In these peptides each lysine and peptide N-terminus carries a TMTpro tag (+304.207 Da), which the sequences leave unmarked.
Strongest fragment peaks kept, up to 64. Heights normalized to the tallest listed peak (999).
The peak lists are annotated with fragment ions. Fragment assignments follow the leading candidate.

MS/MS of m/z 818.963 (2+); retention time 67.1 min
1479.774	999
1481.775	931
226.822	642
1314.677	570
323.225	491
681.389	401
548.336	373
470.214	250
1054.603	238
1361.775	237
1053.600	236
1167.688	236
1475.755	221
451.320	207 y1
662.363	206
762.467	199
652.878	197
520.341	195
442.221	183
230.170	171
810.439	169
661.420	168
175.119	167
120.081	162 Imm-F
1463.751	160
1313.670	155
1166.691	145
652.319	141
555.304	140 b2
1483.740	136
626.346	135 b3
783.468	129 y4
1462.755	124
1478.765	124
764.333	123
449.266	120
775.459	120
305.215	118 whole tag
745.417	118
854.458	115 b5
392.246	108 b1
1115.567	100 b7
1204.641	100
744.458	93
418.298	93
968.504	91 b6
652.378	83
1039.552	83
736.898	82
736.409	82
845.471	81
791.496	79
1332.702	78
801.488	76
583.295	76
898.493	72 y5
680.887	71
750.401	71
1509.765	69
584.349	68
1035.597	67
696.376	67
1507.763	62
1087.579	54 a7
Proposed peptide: SYALDNFAK (90%)
Modified residues: only the fixed ones; Elemental formula: C63[13C]14H119N13[15N]4O21; Monoisotopic mass: 1635.9118 Da; Share of listed intensity explained: 12%; Backbone bonds with an ion: 8 of 8; From protein: Endonuclease/exonuclease/phosphatase domain-containing protein (Bd2451, Q6MKE5); Location: 383-391; Precursor neutral mass: 1635.911 Da; Residues whose order the peaks leave open: none

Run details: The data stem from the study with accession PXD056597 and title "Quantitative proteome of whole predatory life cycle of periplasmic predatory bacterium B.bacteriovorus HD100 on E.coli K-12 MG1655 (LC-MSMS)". The sample was prepared from Bdellovibrio bacteriovorus HD100. Sample conditions: strain: HD100 and K-12 MG1655; material: cell pellet; genotype: wild type; medium: Ca/HEPES buffer. Digestion of the proteins employed trypsin. Instrument of acquisition: Orbitrap Fusion Lumos.